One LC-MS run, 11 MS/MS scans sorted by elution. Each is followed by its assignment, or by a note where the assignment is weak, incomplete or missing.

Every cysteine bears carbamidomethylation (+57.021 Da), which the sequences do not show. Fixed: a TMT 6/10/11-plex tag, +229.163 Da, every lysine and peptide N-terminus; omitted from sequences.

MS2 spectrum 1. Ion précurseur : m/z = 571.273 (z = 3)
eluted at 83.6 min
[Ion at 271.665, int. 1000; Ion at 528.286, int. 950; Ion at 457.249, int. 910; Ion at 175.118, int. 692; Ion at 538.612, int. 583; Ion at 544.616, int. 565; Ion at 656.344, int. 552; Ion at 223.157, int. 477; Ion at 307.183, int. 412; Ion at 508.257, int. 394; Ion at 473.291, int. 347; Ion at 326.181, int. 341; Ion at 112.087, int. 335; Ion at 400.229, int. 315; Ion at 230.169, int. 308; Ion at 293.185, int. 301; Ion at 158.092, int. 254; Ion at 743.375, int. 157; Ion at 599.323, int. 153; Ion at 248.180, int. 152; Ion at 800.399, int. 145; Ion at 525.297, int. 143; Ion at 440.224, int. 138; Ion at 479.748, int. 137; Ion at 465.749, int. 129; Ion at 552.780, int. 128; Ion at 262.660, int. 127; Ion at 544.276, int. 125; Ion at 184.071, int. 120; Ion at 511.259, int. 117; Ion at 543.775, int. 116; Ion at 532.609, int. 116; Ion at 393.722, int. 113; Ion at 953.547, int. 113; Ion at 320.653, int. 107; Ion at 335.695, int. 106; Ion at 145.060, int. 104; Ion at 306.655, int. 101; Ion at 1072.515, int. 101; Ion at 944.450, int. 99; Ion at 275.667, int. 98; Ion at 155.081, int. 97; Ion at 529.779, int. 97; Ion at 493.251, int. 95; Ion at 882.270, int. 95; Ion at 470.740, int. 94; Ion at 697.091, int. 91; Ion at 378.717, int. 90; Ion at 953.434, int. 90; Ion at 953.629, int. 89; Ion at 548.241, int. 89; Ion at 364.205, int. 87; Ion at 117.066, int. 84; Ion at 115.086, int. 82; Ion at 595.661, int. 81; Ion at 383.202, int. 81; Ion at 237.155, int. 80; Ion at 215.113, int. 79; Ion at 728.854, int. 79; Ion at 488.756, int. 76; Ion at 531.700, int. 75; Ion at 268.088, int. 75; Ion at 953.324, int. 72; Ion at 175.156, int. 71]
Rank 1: RSS(ph)AGGSGSGAAGGPAR
Estimated confidence: 95%
Not ruled out: RS(ph)SAGGSGSGAAGGPAR (5%)
Modifications: phosphorylation on S3
Peak identities under the best match:
  112.087 immonium R-NH3
  117.066 GS-CO internal
  145.060 GS internal
  155.081 GP internal
  158.092 y1-NH3
  175.118 y1
  230.169 whole tag
  237.155 b2++
  271.665 b3-H3PO4++
  307.183 b4-H3PO4++
  320.653 b3++
  326.181 y3-NH3
  335.695 b5-H3PO4++
  364.205 b6-H3PO4++
  383.202 y4-NH3
  400.229 y4
  440.224 y5-NH3
  457.249 y5
  479.748 b9-H3PO4++
  508.257 b10-H3PO4++
  511.259 y6-NH3
  528.286 y6
  538.612 precursor-H3PO4+++
  543.775 b11-H3PO4++
  544.276 b11-H3PO4++ isotope
  548.241 b10-H2O++
  599.323 y7
  656.344 y8
  743.375 y9
  800.399 y10
  944.450 y12
  1072.515 y14

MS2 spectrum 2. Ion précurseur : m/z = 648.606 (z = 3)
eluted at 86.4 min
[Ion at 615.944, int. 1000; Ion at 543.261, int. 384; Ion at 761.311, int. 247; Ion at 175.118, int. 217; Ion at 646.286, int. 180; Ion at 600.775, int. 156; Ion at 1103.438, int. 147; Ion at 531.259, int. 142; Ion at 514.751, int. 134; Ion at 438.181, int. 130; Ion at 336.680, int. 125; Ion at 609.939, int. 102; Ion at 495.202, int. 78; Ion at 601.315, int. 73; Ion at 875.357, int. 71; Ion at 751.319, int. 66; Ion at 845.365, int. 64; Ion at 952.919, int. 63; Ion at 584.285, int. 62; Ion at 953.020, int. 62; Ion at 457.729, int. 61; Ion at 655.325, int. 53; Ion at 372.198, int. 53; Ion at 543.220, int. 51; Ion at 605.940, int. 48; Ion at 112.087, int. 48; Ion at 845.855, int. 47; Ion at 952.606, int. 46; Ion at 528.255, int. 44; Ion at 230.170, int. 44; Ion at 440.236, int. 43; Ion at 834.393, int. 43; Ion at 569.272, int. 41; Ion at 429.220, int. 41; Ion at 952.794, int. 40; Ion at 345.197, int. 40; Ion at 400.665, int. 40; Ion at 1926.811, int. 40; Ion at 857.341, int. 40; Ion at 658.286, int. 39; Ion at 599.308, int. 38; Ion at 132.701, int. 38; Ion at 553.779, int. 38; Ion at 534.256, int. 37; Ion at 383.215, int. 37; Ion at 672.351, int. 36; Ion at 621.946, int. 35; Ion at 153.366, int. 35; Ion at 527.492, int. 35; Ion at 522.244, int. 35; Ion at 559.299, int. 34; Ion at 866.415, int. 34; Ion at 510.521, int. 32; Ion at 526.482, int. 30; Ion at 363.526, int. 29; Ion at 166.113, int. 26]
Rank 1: DGEDDGGGGGGAAGS(ph)GSRR
Estimated confidence: 50%
Not ruled out: DGEDDGGGGGGAAGSGS(ph)RR (45%)
Peak identities under the best match:
  112.087 immonium R-NH3
  166.113 y2++
  175.118 y1
  230.170 whole tag
  336.680 y7-H3PO4++
  345.197 b1
  372.198 y8-H3PO4++
  429.220 y10-H3PO4++
  457.729 y11-H3PO4++
  514.751 y13-H3PO4++
  531.259 b3
  543.261 y14-H3PO4++
  600.775 y15-H3PO4++
  601.315 y6-H3PO4
  615.944 precursor-H3PO4+++
  646.286 b4
  658.286 y16-H3PO4++
  672.351 y7-H3PO4
  751.319 y18-H3PO4++
  761.311 b5
  857.341 b7-H2O
  875.357 b7
  1103.438 b11

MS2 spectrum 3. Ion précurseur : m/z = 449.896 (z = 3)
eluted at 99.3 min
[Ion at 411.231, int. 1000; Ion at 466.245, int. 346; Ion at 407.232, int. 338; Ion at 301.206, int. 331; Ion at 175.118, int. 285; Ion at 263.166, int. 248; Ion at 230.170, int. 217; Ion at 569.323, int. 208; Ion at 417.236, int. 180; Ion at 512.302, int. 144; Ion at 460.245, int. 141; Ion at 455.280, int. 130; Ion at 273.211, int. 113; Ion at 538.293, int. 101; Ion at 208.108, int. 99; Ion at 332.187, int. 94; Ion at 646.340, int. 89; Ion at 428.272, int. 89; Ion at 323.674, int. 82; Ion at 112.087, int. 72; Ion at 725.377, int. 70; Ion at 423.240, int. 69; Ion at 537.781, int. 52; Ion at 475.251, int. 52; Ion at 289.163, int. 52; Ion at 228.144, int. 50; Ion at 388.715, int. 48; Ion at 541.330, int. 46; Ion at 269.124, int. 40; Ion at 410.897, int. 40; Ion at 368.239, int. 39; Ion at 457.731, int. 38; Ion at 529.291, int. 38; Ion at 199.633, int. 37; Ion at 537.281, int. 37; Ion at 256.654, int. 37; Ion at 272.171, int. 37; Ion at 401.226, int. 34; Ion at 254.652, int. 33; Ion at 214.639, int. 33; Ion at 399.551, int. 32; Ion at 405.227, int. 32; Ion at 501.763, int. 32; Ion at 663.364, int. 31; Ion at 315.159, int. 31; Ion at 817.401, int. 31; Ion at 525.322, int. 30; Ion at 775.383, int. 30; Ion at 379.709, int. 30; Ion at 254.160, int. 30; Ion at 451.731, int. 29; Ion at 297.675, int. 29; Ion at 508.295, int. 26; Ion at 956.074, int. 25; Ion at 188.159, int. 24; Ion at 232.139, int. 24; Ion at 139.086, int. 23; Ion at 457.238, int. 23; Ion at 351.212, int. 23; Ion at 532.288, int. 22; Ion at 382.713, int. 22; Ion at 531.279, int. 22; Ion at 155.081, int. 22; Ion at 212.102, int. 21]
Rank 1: APGGGSS(ph)PPRR
Estimated confidence: 98%
Not ruled out: none
Modifications: phosphorylation on S7
Peak identities:
  112.087 immonium R-NH3
  175.118 y1
  212.102 PGG internal
  214.639 y3++
  230.170 whole tag
  254.652 y4-NH3++
  263.166 y4++
  269.124 PGGG internal
  273.211 a1
  297.675 y5-H3PO4++
  301.206 b1
  351.212 PPR internal
  417.236 precursor-H3PO4+++
  428.272 y3
  455.280 b3
  475.251 y10-H3PO4++
  508.295 y4-NH3
  512.302 b4
  525.322 y4
  538.293 b10-H3PO4++
  541.330 a5
  569.323 b5
  725.377 b7-H3PO4

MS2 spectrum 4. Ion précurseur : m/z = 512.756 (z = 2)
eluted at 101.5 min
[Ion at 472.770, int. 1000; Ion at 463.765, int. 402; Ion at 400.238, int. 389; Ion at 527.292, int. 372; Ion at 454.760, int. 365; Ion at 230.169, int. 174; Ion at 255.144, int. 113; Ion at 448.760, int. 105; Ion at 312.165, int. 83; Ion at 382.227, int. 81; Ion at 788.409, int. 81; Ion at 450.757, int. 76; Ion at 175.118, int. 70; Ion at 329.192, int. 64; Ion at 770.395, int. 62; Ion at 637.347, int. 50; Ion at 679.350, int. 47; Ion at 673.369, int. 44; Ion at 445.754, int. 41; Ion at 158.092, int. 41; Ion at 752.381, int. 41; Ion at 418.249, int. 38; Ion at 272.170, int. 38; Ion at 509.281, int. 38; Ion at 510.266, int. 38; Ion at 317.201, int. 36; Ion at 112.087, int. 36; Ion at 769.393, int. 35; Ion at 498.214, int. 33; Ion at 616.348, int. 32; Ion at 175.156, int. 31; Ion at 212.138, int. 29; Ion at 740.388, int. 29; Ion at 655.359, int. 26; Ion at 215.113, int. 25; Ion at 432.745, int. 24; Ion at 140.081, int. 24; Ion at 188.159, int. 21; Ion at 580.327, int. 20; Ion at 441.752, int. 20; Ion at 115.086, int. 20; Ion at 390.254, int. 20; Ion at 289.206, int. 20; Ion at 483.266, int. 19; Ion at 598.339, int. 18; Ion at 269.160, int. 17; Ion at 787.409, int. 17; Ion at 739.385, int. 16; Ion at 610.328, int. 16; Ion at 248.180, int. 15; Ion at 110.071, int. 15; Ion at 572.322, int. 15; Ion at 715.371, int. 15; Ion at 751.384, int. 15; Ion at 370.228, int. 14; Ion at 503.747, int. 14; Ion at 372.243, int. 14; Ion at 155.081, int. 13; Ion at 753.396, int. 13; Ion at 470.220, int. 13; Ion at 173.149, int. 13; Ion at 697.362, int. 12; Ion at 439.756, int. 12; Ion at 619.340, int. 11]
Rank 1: ST(ph)PTGPR
Estimated confidence: 98%
Not ruled out: none
Modifications: phosphorylation on T2
Peak identities:
  112.087 immonium R-NH3
  158.092 y1-NH3
  175.118 y1
  230.169 whole tag
  255.144 y2-NH3
  272.170 y2
  289.206 a1
  312.165 y3-NH3
  317.201 b1
  329.192 y3
  400.238 b2-H3PO4
  463.765 precursor-H3PO4++
  470.220 a2
  498.214 b2
  503.747 precursor-H2O++
  509.281 y5-H2O
  510.266 y5-NH3
  527.292 y5
  598.339 b4-H3PO4
  610.328 y6-H3PO4
  655.359 b5-H3PO4

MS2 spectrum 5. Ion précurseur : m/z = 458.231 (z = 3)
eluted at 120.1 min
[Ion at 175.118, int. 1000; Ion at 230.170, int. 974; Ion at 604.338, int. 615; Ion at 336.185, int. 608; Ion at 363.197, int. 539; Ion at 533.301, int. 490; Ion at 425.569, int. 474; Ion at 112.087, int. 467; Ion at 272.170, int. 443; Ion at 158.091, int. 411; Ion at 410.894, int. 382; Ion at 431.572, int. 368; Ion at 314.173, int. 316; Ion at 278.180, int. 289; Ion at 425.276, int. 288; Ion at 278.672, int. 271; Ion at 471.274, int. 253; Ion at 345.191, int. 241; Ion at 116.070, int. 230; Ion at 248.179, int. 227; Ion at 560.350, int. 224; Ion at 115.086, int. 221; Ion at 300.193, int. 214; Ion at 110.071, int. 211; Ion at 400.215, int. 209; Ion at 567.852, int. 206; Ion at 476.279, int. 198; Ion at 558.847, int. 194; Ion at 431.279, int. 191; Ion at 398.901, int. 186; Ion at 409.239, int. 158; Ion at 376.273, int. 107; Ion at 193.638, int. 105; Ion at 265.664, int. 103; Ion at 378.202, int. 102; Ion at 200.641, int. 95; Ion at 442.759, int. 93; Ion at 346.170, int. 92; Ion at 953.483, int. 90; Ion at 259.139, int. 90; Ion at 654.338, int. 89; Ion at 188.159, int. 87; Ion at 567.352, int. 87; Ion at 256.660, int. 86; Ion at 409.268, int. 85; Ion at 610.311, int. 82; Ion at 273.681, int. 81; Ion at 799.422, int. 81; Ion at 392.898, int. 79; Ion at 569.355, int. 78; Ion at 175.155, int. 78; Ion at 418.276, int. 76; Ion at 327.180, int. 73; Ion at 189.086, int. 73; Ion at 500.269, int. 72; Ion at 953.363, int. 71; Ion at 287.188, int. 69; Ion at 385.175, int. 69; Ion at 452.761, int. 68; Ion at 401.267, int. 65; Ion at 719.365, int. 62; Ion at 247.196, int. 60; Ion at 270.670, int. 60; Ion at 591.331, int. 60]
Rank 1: RTS(ph)DAGLSTR
Estimated confidence: 70%
Not ruled out: RT(ph)SDAGLSTR (25%)
Peak identities under the best match:
  112.087 immonium R-NH3
  158.091 y1-NH3
  175.118 y1
  189.086 ST internal
  193.638 b1++
  230.170 whole tag
  259.139 y2-NH3
  278.672 b3-H3PO4++
  336.185 b4-H3PO4++
  346.170 y3-NH3
  363.197 y3
  385.175 b4++
  400.215 b6-H3PO4++
  425.569 precursor-H3PO4+++
  476.279 y4
  500.269 b8-H3PO4++
  533.301 y5
  604.338 y6
  719.365 y7
  799.422 b6-H3PO4

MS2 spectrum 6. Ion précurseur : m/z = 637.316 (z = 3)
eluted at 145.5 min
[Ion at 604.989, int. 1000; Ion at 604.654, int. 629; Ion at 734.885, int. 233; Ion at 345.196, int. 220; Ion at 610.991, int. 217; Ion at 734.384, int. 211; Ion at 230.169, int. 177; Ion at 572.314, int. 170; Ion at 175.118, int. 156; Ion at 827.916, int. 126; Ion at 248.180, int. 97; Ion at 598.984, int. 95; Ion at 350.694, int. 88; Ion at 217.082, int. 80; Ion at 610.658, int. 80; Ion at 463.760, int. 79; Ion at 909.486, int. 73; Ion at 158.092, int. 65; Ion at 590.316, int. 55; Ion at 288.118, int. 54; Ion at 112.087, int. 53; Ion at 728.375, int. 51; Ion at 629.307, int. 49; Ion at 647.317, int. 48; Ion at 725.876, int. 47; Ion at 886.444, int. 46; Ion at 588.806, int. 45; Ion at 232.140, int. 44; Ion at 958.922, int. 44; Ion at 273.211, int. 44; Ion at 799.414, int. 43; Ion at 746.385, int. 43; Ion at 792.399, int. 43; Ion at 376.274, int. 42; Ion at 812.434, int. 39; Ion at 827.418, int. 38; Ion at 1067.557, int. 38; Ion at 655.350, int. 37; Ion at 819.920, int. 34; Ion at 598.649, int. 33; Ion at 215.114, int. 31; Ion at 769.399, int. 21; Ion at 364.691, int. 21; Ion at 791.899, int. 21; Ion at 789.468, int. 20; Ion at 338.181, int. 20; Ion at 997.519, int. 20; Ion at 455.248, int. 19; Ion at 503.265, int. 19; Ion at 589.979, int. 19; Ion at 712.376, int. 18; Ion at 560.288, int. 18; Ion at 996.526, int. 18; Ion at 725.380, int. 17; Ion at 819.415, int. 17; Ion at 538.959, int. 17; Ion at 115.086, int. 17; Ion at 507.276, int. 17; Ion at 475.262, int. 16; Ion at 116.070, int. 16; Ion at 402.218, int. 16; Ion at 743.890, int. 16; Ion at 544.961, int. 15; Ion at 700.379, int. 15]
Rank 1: DGTGS(ph)VASPTRPTAAGR
Estimated confidence: 95%
Not ruled out: none
Modifications: phosphorylation on S5
Peak identities:
  112.087 immonium R-NH3
  158.092 y1-NH3
  175.118 y1
  215.114 y2-NH3
  230.169 whole tag
  232.140 y2
  345.196 b1
  402.218 b2
  455.248 y9-NH3++
  463.760 y9++
  475.262 y5
  503.265 b3
  507.276 y10++
  560.288 b4
  572.314 y6
  604.654 precursor-H3PO4+++
  604.989 precursor-H3PO4+++ isotope
  629.307 b5-H3PO4
  655.350 y14-H3PO4++
  728.375 b6-H3PO4
  734.384 y16-H3PO4++
  734.885 y16-H3PO4++ isotope
  799.414 b7-H3PO4
  812.434 y8-NH3
  886.444 b8-H3PO4
  909.486 y9-NH3
  996.526 y10-NH3
  1067.557 y11-NH3

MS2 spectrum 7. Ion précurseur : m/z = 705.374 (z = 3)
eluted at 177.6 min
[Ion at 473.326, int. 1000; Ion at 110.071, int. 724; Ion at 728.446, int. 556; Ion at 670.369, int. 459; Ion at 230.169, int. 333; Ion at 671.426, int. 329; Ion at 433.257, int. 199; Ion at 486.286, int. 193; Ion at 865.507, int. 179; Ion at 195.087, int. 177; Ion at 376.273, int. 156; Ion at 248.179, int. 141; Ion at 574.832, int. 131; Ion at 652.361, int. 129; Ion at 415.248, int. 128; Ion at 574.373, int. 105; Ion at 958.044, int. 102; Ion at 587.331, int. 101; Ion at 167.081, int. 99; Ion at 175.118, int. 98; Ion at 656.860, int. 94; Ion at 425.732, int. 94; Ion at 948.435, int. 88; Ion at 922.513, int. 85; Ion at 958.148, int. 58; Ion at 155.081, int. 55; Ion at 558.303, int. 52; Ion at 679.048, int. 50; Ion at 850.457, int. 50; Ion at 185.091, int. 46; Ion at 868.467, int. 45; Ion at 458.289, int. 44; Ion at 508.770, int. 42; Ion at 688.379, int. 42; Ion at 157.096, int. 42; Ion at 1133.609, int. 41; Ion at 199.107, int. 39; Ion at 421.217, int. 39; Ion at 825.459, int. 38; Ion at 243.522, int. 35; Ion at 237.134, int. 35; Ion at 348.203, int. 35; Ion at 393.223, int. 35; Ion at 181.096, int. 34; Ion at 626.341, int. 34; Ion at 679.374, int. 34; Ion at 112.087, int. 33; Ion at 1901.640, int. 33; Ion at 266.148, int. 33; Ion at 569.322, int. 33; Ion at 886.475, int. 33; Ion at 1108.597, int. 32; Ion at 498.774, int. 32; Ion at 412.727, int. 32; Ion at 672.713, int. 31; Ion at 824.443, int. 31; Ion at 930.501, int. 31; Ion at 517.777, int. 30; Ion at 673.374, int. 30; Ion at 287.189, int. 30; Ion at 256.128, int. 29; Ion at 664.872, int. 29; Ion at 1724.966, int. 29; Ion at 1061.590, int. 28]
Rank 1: GQATTPT(ph)PSVHGPTPK
Estimated confidence: 95%
Not ruled out: none
Modifications: phosphorylation on T7
Peak identities:
  110.071 immonium H
  155.081 GP internal
  157.096 PS-CO internal
  167.081 PS-H2O internal
  181.096 TP-H2O internal
  185.091 PS internal
  195.087 HG internal
  199.107 TP internal
  230.169 whole tag
  237.134 VH internal
  256.128 GPT internal
  287.189 b1
  376.273 y1
  415.248 b2
  421.217 PSVH internal
  433.257 y6++
  458.289 a3
  473.326 y2
  486.286 b3
  569.322 b4-H2O
  574.373 y3
  574.832 y9++
  587.331 b4
  664.872 y11-H3PO4++
  670.369 b5-H2O
  671.426 y4
  672.713 precursor-H3PO4+++
  688.379 b5
  728.446 y5
  865.507 y6
  868.467 b7-H3PO4
  948.435 b7-H2O

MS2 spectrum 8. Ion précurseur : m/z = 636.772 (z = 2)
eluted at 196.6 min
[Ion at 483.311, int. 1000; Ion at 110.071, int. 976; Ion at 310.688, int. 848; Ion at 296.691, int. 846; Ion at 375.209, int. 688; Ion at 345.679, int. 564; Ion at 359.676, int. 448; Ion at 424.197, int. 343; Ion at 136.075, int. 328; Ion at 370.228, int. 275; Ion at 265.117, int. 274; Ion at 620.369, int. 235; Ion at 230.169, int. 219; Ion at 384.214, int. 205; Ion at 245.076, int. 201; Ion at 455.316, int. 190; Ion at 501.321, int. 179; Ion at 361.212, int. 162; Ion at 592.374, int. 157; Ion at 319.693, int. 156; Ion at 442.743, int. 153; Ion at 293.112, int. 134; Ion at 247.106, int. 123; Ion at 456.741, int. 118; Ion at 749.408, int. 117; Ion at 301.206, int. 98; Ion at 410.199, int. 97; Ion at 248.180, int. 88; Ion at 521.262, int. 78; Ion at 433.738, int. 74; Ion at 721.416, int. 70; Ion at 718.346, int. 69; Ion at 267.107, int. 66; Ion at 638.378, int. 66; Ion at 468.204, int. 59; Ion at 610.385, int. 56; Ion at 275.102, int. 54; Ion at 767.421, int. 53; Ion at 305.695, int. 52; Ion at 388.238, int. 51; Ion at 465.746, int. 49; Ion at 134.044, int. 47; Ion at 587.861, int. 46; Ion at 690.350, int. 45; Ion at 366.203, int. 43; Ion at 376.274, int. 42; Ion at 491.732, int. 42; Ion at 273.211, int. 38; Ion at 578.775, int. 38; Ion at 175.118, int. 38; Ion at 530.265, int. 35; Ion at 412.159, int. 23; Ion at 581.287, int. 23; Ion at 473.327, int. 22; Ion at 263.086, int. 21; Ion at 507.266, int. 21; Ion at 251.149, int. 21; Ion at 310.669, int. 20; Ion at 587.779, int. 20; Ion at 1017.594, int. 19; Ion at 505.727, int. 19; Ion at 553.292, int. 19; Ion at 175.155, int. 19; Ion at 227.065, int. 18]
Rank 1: AS(ph)LHEYED
Estimated confidence: 99%
Not ruled out: none
Modifications: phosphorylation on S2
Peak identities:
  110.071 immonium H
  134.044 y1
  136.075 immonium Y
  230.169 whole tag
  245.076 y2-H2O
  251.149 LH internal
  263.086 y2
  265.117 EY-CO internal
  267.107 HE internal
  273.211 a1
  275.102 EY-H2O internal
  293.112 EY internal
  301.206 b1
  310.688 b4-H3PO4++
  359.676 b4++
  370.228 b2-H3PO4
  375.209 b5-H3PO4++
  424.197 b5++
  456.741 b6-H3PO4++
  468.204 b2
  483.311 b3-H3PO4
  505.727 b6++
  521.262 b7-H3PO4++
  553.292 a3
  581.287 b3
  587.779 precursor-H3PO4++
  620.369 b4-H3PO4
  690.350 a4
  718.346 b4
  749.408 b5-H3PO4

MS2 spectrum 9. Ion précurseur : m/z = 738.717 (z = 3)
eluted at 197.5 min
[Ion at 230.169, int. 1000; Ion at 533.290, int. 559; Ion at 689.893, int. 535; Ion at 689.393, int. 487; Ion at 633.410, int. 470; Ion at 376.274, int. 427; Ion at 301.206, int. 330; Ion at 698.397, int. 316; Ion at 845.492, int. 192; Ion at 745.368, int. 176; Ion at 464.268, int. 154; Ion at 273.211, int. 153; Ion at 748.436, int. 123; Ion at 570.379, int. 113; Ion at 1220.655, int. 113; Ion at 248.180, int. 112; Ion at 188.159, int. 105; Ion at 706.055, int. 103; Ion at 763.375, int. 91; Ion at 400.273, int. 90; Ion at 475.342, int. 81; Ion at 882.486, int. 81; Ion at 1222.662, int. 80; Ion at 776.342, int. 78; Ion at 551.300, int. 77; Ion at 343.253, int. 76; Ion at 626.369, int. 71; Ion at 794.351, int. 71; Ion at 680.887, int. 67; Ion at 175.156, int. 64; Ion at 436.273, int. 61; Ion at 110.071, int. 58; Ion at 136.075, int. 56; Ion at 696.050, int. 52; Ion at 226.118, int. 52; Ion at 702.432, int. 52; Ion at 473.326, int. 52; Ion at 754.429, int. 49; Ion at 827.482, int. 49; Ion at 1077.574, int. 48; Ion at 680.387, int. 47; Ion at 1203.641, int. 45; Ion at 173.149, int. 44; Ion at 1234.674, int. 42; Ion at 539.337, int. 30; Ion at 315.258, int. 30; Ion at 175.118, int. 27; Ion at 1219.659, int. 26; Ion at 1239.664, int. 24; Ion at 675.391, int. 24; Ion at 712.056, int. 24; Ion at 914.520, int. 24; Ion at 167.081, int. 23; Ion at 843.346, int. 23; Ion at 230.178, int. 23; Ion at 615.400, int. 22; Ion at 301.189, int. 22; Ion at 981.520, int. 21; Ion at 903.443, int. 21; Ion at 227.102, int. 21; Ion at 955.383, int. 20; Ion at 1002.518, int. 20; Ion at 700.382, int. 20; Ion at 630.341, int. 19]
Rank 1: LGPEQQPQYTSS(ph)GRK
Estimated confidence: 30%
Not ruled out: LGPEQQPQYTS(ph)SGRK (30%); LGPEQQPQYT(ph)SSGRK (20%)
Peak identities under the best match:
  136.075 immonium Y
  230.169 whole tag
  315.258 a1
  343.253 b1
  376.274 y1
  400.273 b2
  626.369 b4
  706.055 precursor-H3PO4+++
  754.429 b5
  882.486 b6
  1234.674 y9-H3PO4

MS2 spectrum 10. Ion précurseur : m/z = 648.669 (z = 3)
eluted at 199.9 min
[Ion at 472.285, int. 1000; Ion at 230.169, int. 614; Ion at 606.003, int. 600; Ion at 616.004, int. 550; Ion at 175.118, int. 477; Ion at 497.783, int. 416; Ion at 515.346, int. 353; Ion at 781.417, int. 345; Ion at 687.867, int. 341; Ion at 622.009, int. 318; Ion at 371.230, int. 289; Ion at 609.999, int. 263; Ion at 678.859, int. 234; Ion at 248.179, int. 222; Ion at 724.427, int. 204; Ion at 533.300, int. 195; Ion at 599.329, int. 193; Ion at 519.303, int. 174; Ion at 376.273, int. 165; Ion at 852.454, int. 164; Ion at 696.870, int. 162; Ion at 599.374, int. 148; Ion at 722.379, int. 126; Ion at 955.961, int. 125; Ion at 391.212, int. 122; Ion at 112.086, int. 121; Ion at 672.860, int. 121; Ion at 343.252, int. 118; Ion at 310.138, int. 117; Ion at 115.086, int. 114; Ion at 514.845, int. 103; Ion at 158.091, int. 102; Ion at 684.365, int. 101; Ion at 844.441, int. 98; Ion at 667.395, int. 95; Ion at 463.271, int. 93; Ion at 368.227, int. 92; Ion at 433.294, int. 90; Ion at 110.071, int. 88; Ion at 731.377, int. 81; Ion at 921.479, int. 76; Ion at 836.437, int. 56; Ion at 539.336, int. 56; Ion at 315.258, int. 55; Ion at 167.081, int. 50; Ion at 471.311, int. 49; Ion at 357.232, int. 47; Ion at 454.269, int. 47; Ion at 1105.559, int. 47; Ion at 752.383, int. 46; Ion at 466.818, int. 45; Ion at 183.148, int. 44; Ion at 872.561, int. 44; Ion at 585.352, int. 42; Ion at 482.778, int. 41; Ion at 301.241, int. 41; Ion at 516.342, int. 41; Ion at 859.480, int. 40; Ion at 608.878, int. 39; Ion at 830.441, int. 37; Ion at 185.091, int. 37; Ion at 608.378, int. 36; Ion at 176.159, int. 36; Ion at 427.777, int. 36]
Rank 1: LQGGRPSS(ph)APPDSPIR
Estimated confidence: 95%
Not ruled out: none
Modifications: phosphorylation on S8
Peak identities:
  112.086 immonium R-NH3
  158.091 y1-NH3
  167.081 PS-H2O internal
  175.118 y1
  185.091 PS internal
  230.169 whole tag
  310.138 PPD internal
  315.258 a1
  343.252 b1
  368.227 y3-NH3
  371.230 b5++
  391.212 y7++
  463.271 b7++
  471.311 b2
  472.285 y4
  497.783 b8-H3PO4++
  533.300 b9-H3PO4++
  585.352 b4
  616.004 precursor-H3PO4+++
  684.365 y6
  687.867 b12-H3PO4++
  724.427 b5-NH3
  731.377 b13-H3PO4++
  752.383 y15-H3PO4++
  781.417 y7
  852.454 y8
  921.479 y9-H3PO4
  1105.559 y11-H3PO4

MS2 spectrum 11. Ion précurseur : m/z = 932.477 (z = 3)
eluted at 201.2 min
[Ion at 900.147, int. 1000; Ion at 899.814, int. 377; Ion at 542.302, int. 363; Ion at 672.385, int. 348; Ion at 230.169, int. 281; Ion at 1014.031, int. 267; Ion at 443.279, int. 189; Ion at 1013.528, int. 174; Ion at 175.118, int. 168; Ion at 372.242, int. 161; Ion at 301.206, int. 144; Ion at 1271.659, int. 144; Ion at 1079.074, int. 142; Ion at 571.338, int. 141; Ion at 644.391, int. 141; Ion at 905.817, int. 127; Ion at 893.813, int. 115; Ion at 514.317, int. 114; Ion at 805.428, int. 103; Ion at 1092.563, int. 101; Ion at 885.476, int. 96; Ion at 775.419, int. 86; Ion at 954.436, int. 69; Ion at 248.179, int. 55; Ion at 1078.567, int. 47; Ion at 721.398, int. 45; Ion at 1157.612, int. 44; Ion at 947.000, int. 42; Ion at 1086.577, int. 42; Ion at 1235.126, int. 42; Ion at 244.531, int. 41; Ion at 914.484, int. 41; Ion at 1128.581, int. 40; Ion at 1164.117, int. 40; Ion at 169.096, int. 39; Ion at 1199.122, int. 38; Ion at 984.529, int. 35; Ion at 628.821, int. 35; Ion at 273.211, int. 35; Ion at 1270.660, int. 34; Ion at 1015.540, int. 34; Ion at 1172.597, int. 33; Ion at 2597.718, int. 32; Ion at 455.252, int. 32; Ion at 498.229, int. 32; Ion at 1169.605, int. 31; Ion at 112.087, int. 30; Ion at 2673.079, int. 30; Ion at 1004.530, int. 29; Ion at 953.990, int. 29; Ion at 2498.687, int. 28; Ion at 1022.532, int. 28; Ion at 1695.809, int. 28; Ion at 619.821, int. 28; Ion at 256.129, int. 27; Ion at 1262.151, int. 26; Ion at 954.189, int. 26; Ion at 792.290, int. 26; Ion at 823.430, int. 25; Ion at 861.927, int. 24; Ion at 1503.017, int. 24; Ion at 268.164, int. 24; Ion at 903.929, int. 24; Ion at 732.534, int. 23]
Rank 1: AAAAGTPTGGANSPAVAAARPPS(ph)PGAAAR
Estimated confidence: 90%
Not ruled out: none
Modifications: phosphorylation on S23
Peak identities:
  112.087 immonium R-NH3
  169.096 PA internal
  175.118 y1
  230.169 whole tag
  256.129 GTP internal
  268.164 PAV internal
  273.211 a1
  301.206 b1
  372.242 b2
  443.279 b3
  498.229 PTGGAN internal
  514.317 b4
  542.302 y6
  571.338 b5
  644.391 a6
  672.385 b6
  721.398 y16-H3PO4++
  805.428 y9-H3PO4
  861.927 y18-H2O++
  899.814 precursor-H3PO4+++
  900.147 precursor-H3PO4+++ isotope
  914.484 y21-H3PO4++
  947.000 b20++
  984.529 b10
  1013.528 y23-H3PO4++
  1014.031 y23-H3PO4++ isotope
  1078.567 b23-H3PO4++
  1092.563 y25-H3PO4++
  1169.605 b12
  1199.122 y28-H3PO4++
  1262.151 b28-H3PO4++

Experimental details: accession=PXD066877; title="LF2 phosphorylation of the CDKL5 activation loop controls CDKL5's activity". The sample material stems from Chlamydomonas reinhardtii. Flagella proteins separated by SDS-PAGE, in-gel trypsin digestion, TMT 6-plex labelling, high-pH reversed-phase fractionation (8 fractions) or Fe-NTA phosphopeptide enrichment; nanoLC C18 on Q Exactive Plus or Orbitrap Fusion. Experimental condition: method: TMT 6-plex, Q Exactive Plus. Proteins were digested with trypsin. MS/MS fragmentation: HCD.